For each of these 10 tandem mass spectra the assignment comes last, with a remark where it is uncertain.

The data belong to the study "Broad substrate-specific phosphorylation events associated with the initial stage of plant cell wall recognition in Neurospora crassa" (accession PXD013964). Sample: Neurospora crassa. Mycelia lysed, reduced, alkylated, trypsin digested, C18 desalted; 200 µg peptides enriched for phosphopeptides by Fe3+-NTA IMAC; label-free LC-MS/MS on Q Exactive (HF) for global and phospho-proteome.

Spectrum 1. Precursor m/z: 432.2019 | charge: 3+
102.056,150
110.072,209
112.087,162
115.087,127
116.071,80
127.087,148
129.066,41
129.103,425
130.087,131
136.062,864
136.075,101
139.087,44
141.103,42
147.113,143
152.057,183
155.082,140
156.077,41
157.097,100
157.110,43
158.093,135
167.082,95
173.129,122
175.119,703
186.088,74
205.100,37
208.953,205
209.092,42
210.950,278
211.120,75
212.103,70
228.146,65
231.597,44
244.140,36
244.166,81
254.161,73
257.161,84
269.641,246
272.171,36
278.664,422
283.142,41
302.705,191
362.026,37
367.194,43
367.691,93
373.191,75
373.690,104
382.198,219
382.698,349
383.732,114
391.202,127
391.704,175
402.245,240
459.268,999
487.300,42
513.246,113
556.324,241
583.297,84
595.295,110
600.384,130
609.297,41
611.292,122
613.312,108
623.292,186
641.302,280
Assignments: 102.06 imm. E, 112.09 imm. R-NH3, 157.11 y1-H2O, 158.09 y1-NH3, 175.12 y1, 186.09 internal GGA, 211.12 b2-NH3, 212.10 internal GPG, 228.15 b2, 257.16 y2-NH3, 278.66 y6(2+), 283.14 internal AGPG, 402.25 y4, 459.27 y5, 513.25 b5-H3PO4, 556.32 y6, 641.30 b7-H3PO4
First choice: ARESS[Phospho]AGPGGAVR
Certainty: 55%
Close rivals: ARES[Phospho]SAGPGGAVR (45%)

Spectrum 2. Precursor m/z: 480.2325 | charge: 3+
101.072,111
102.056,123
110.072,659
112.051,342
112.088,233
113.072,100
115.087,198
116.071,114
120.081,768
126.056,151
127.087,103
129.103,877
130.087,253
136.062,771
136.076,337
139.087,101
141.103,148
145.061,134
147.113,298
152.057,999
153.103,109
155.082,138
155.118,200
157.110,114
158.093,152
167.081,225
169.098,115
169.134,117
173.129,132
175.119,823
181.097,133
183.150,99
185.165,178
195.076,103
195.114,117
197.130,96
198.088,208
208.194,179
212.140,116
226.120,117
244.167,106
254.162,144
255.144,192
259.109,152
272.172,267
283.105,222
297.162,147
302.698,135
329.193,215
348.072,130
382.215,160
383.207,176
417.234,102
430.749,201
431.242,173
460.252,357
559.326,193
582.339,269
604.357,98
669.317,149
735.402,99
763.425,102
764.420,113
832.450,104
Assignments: 112.09 imm. R-NH3, 157.11 y1-H2O, 158.09 y1-NH3, 175.12 y1, 254.16 y2-H2O, 255.14 y2-NH3, 272.17 y2, 460.25 y4, 559.33 y5, 669.32 b6-H3PO4
First choice: NRT[Phospho]PSMLVTSPR
Certainty: 60%
Close rivals: NRTPS[Phospho]MLVTSPR (35%)

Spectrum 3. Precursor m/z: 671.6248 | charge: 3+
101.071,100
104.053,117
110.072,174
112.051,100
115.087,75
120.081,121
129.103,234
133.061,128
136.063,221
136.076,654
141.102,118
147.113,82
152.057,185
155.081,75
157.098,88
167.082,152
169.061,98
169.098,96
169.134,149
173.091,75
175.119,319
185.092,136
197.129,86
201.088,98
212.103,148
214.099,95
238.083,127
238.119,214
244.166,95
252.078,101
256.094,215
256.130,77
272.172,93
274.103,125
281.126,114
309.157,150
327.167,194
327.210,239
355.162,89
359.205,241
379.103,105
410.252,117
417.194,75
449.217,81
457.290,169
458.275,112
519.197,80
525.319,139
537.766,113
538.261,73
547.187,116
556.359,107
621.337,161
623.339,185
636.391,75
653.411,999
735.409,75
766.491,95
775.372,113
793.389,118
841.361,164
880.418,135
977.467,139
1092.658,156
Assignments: none made
First choice: not identified

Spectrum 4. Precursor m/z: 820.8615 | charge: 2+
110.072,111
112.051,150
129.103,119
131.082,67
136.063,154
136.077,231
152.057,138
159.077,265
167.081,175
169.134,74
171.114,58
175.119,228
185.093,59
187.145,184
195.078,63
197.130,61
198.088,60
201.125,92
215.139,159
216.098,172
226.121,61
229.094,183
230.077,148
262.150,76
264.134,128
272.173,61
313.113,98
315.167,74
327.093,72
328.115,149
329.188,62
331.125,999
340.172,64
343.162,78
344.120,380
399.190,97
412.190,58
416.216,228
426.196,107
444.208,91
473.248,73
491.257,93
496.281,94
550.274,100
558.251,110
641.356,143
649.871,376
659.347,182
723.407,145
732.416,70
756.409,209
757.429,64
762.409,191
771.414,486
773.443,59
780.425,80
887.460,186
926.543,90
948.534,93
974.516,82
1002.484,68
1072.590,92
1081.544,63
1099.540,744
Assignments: 131.08 a2, 159.08 b2, 175.12 y1, 198.09 b3-H2O, 216.10 b3, 230.08 internal GGD, 262.15 y2, 313.11 b4-H2O, 328.12 internal PDD, 331.13 b4, 343.16 internal GGDI, 416.22 a5, 426.20 b5-H2O, 444.21 b5, 473.25 y5-H2O, 491.26 y5, 550.27 y11-H3PO4(2+), 659.35 y7-H3PO4, 887.46 y9-H3PO4, 1002.48 y10-H3PO4, 1099.54 y11-H3PO4
First choice: TGGDIPDDIS[Phospho]VAASSR
Certainty: 70%
Close rivals: TGGDIPDDISVAAS[Phospho]SR (25%)

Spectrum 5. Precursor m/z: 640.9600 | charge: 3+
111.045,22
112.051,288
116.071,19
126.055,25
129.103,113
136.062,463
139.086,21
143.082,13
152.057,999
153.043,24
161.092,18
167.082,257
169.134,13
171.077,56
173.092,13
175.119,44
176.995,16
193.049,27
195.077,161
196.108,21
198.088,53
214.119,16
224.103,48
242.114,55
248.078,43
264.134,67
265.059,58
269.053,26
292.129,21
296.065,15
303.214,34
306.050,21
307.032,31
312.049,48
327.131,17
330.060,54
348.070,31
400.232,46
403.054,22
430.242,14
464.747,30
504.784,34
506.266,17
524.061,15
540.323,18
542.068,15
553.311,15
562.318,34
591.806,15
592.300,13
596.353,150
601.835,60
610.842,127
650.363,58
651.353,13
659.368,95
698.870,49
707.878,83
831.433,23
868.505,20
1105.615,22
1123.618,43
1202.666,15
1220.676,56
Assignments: 171.08 b2-H3PO4, 175.12 y1, 242.11 b3-H3PO4, 269.05 b2, 400.23 y3, 504.78 y10-H2O(2+), 553.31 y11-H2O(2+), 562.32 y11(2+), 596.35 y5, 601.84 y12-H2O(2+), 610.84 y12(2+), 650.36 y13-H2O(2+), 659.37 y13(2+), 868.51 y8, 1105.62 y11-H2O, 1123.62 y11, 1202.67 y12-H2O, 1220.68 y12
First choice: S[Phospho]TAPS[Phospho]PPPSAGSKPVPQR
Certainty: 60%
Close rivals: ST[Phospho]APS[Phospho]PPPSAGSKPVPQR (35%)

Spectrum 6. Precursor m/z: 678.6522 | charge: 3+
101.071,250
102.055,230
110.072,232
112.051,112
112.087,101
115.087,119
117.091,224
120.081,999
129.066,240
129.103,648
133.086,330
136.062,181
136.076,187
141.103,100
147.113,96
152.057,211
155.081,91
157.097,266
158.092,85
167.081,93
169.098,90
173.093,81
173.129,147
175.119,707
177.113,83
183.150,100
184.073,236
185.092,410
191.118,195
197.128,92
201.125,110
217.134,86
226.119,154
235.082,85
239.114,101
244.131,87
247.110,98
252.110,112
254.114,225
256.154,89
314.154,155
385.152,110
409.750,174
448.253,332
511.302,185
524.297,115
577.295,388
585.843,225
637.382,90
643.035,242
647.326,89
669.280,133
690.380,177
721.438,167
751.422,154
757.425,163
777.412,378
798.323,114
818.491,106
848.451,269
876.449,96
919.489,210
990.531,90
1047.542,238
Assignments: 102.06 imm. E, 112.09 imm. R-NH3, 120.08 imm. F, 158.09 y1-NH3, 167.08 b2-H3PO4, 175.12 y1, 254.11 b3-H3PO4, 385.15 b4-H3PO4, 448.25 y4, 577.30 y5, 690.38 y6, 777.41 y7, 848.45 y8, 876.45 y17-NH3(2+), 919.49 y9, 990.53 y10, 1047.54 y11
First choice: S[Phospho]PSMLFDKGAAASLESSVR picked at isotope +1
Certainty: 60%
Close rivals: SPS[Phospho]MLFDKGAAASLESSVR picked at isotope +1 (40%)

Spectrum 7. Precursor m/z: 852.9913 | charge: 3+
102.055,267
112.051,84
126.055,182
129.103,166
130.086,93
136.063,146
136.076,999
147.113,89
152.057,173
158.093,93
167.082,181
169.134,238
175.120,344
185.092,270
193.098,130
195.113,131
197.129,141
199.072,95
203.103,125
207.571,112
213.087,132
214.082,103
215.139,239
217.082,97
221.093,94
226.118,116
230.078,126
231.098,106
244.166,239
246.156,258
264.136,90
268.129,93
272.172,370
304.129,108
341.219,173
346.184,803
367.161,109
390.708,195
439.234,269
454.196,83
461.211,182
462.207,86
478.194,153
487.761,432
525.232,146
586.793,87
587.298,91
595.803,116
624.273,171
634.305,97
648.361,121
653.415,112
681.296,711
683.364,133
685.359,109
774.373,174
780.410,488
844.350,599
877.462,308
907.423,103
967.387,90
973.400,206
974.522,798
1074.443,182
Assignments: 102.06 imm. E, 136.08 imm. Y, 158.09 y1-NH3, 175.12 y1, 214.08 b3-H2O, 230.08 internal DGG, 304.13 y5-NH3(2+), 346.18 y3, 461.21 y4, 462.21 y4+i, 478.19 b5-H3PO4, 624.27 y5, 681.30 y6, 967.39 b10-H3PO4, 973.40 y8, 1074.44 y9
First choice: SSGYT[Phospho]PDGGYSETTTEYGYDGNR
Certainty: 35%
Close rivals: S[Phospho]SGYTPDGGYSETTTEYGYDGNR (15%); SS[Phospho]GYTPDGGYSETTTEYGYDGNR (10%); SSGYTPDGGYS[Phospho]ETTTEYGYDGNR (10%)

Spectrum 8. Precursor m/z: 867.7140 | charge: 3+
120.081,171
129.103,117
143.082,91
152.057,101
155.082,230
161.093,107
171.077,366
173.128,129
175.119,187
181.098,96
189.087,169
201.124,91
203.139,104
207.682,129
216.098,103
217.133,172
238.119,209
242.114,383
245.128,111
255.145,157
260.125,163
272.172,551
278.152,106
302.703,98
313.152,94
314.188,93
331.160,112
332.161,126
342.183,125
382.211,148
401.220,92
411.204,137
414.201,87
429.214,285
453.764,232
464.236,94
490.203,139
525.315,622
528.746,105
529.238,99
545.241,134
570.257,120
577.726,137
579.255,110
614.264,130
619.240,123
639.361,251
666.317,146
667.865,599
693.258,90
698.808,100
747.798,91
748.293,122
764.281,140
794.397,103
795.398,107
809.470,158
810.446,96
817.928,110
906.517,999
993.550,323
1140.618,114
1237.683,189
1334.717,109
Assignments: none made
First choice: not identified

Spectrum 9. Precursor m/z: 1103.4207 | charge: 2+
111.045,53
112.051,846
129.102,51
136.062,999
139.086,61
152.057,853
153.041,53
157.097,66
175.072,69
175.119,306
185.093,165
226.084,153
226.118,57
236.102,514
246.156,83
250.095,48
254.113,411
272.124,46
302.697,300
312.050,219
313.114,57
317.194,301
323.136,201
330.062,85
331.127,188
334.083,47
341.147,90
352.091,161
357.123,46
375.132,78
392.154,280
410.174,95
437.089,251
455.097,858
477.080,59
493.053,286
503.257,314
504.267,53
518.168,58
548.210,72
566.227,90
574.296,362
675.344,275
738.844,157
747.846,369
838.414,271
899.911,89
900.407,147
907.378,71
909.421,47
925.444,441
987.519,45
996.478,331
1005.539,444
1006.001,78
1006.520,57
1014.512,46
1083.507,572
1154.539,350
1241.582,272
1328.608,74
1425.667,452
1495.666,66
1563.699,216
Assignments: none made
First choice: no peptide assigned

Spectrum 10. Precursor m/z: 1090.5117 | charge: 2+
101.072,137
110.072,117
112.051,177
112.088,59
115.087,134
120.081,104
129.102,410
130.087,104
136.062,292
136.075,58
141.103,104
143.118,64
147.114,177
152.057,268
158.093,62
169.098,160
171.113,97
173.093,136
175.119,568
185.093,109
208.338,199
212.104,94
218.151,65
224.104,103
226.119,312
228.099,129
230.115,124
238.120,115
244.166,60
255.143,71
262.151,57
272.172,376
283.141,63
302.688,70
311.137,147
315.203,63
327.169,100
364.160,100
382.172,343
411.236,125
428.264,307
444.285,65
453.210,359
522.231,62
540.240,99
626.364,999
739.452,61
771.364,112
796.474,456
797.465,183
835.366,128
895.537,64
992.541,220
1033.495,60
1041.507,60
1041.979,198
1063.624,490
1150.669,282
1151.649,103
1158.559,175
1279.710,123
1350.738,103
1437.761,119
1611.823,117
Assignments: 112.09 imm. R-NH3, 158.09 y1-NH3, 173.09 b2, 175.12 y1, 212.10 internal AAS-H2O, 230.12 internal AAS, 411.24 y4-NH3, 428.26 y4, 626.36 y6, 739.45 y7, 796.47 y8, 797.47 y8+i, 895.54 y9, 1041.51 parent-H3PO4(2+), 1063.62 y11, 1150.67 y12, 1279.71 y13, 1350.74 y14, 1437.76 y15, 1611.82 y17
First choice: ATSS[Phospho]AASSSAESPAVGIPTPGVR
Certainty: 55%
Close rivals: ATS[Phospho]SAASSSAESPAVGIPTPGVR (25%); ATSSAAS[Phospho]SSAESPAVGIPTPGVR (10%)